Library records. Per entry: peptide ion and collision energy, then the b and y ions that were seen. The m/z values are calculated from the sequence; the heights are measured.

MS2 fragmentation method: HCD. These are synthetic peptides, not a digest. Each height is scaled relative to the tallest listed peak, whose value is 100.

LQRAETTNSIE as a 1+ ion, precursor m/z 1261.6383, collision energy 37
1. 148.060 Th / 3 = y1
2. 242.150 Th / 100 = b2
3. 261.145 Th / 7 = y2
4. 398.251 Th / 83 = b3
5. 469.288 Th / 15 = b4
6. 598.331 Th / 56 = b5
7. 699.378 Th / 7 = b6
8. 800.426 Th / 6 = b7
9. 914.469 Th / 21 = b8
10. 1001.501 Th / 32 = b9
11. 1020.496 Th / 15 = y9
12. 1114.585 Th / 14 = b10

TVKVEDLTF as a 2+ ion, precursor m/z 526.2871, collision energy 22
1. 166.086 Th / 100 = y1
2. 201.123 Th / 17 = b2
3. 267.134 Th / 60 = y2
4. 329.218 Th / 2 = b3
5. 336.682 Th / 1 = b6²⁺
6. 380.218 Th / 1 = y3
7. 393.224 Th / 7 = b7²⁺
8. 426.229 Th / 1 = y7²⁺
9. 428.287 Th / 3 = b4
10. 443.748 Th / 45 = b8²⁺
11. 495.245 Th / 2 = y4
12. 557.329 Th / 10 = b5
13. 624.288 Th / 1 = y5
14. 672.356 Th / 12 = b6
15. 723.356 Th / 2 = y6
16. 785.440 Th / 66 = b7
17. 851.451 Th / 34 = y7
18. 886.488 Th / 77 = b8
19. 950.519 Th / 1 = y8

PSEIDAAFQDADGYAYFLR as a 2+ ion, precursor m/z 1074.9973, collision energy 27
1. 175.119 Th / 4 = y1
2. 185.092 Th / 3 = b2
3. 288.203 Th / 3 = y2
4. 314.135 Th / 15 = b3
5. 427.219 Th / 8 = b4
6. 435.271 Th / 5 = y3
7. 542.246 Th / 13 = b5
8. 598.335 Th / 5 = y4
9. 613.283 Th / 5 = b6
10. 669.372 Th / 5 = y5
11. 684.320 Th / 8 = b7
12. 831.388 Th / 4 = b8
13. 889.457 Th / 25 = y7
14. 959.447 Th / 3 = b9
15. 1004.484 Th / 3 = y8
16. 1074.474 Th / 2 = b10
17. 1075.521 Th / 100 = y9
18. 1190.548 Th / 9 = y10
19. 1260.538 Th / 2 = b12
20. 1318.606 Th / 10 = y11
21. 1465.675 Th / 17 = y12
22. 1536.712 Th / 9 = y13
23. 1714.723 Th / 2 = b16
24. 1722.776 Th / 5 = y15

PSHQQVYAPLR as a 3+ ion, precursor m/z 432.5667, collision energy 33
1. 175.119 Th / 38 = y1
2. 185.092 Th / 3 = b2
3. 193.132 Th / 21 = y3²⁺
4. 225.608 Th / 11 = b4²⁺
5. 228.650 Th / 3 = y4²⁺
6. 288.203 Th / 9 = y2
7. 289.638 Th / 74 = b5²⁺
8. 310.182 Th / 3 = y5²⁺
9. 322.151 Th / 12 = b3
10. 339.172 Th / 27 = b6²⁺
11. 385.256 Th / 94 = y3
12. 420.704 Th / 2 = b7²⁺
13. 450.210 Th / 19 = b4
14. 456.293 Th / 83 = y4
15. 556.304 Th / 1 = y9²⁺
16. 578.268 Th / 36 = b5
17. 599.820 Th / 3 = y10²⁺
18. 619.356 Th / 100 = y5
19. 677.337 Th / 19 = b6
20. 718.425 Th / 13 = y6
21. 840.400 Th / 3 = b7
22. 846.483 Th / 3 = y7
23. 911.437 Th / 1 = b8
24. 974.542 Th / 2 = y8

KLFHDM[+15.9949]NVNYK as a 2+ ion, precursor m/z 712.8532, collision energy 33
1. 147.113 Th / 76 = y1
2. 242.186 Th / 12 = b2
3. 310.176 Th / 100 = y2
4. 389.255 Th / 36 = b3
5. 424.219 Th / 60 = y3
6. 451.713 Th / 12 = b7²⁺
7. 501.247 Th / 32 = b8²⁺
8. 518.729 Th / 68 = y8²⁺
9. 523.287 Th / 14 = y4
10. 526.314 Th / 45 = b4
11. 558.269 Th / 41 = b9²⁺
12. 592.264 Th / 77 = y9²⁺
13. 637.330 Th / 20 = y5
14. 639.800 Th / 13 = b10²⁺
15. 641.341 Th / 32 = b5
16. 648.806 Th / 35 = y10²⁺
17. 784.366 Th / 28 = y6
18. 899.393 Th / 47 = y7
19. 902.419 Th / 19 = b7
20. 1001.487 Th / 21 = b8
21. 1036.452 Th / 49 = y8
22. 1115.530 Th / 37 = b9
23. 1183.520 Th / 32 = y9
24. 1278.594 Th / 10 = b10
25. 1296.604 Th / 18 = y10

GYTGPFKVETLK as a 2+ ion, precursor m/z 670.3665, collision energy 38
1. 147.113 Th / 100 = y1
2. 221.092 Th / 93 = b2
3. 260.197 Th / 36 = y2
4. 322.140 Th / 23 = b3
5. 361.245 Th / 29 = y3
6. 379.161 Th / 6 = b4
7. 432.763 Th / 2 = y7²⁺
8. 481.289 Th / 42 = y8²⁺
9. 490.287 Th / 32 = y4
10. 509.800 Th / 49 = y9²⁺
11. 560.324 Th / 30 = y10²⁺
12. 589.356 Th / 60 = y5
13. 623.282 Th / 4 = b6
14. 641.856 Th / 4 = y11²⁺
15. 717.451 Th / 50 = y6
16. 751.377 Th / 6 = b7
17. 850.446 Th / 11 = b8
18. 864.519 Th / 35 = y7
19. 961.572 Th / 41 = y8
20. 979.488 Th / 15 = b9
21. 1018.593 Th / 41 = y9
22. 1080.536 Th / 9 = b10
23. 1119.641 Th / 25 = y10
24. 1193.620 Th / 3 = b11